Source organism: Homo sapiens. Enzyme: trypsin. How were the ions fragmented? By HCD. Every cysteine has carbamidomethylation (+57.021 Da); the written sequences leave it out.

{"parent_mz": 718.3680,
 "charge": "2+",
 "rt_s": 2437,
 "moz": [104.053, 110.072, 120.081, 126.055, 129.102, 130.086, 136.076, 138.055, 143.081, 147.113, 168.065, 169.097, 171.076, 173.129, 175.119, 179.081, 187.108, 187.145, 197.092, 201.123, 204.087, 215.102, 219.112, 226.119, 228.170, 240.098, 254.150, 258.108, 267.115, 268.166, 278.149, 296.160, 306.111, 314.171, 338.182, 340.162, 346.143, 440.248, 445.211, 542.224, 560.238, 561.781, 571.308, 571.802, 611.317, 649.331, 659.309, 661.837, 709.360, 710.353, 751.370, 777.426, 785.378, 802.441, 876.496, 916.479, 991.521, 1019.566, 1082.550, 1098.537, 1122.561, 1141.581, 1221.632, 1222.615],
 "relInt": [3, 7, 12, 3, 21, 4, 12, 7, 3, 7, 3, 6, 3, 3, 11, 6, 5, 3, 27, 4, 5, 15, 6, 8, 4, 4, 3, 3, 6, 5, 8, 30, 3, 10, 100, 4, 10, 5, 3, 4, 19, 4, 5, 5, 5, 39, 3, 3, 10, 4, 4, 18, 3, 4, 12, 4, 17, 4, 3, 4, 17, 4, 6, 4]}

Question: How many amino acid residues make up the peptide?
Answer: The peptide has 12 residues.

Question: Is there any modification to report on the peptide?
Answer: Yes. Mods: acetylation on the N-terminus.

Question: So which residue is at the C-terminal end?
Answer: Residue: arginine (R).

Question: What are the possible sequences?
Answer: [+42.0106]-ATVMDVKPVDYR, firm, 99%

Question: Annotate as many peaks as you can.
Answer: {"338.182": "y2", "649.331": "y5", "296.160": "b3-18", "197.092": "b2-18", "560.238": "b5", "777.426": "y6", "991.521": "y8", "1122.561": "y9", "215.102": "b2", "876.496": "y7", "136.076": "immonium Y", "175.119": "y1", "709.360": "parent-18^2", "346.143": "int VMD", "314.171": "b3", "1221.632": "y10", "187.108": "a2", "611.317": "y10^2", "440.248": "int DVKP", "561.781": "y9^2", "542.224": "b5-18", "201.123": "int TV", "228.170": "int VK", "104.053": "immonium M", "173.129": "int TV-28", "659.309": "b6", "661.837": "y11^2", "445.211": "b4"}

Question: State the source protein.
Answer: Replication protein A 70 kDa DNA-binding subunit (RPA1, P27694), residues 589 to 600.

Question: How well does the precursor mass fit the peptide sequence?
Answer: Computed m/z 718.3661, giving +2.6 ppm error.

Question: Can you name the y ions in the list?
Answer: y1, y2, y5, y6, y7, y8, y9, y10 and y11.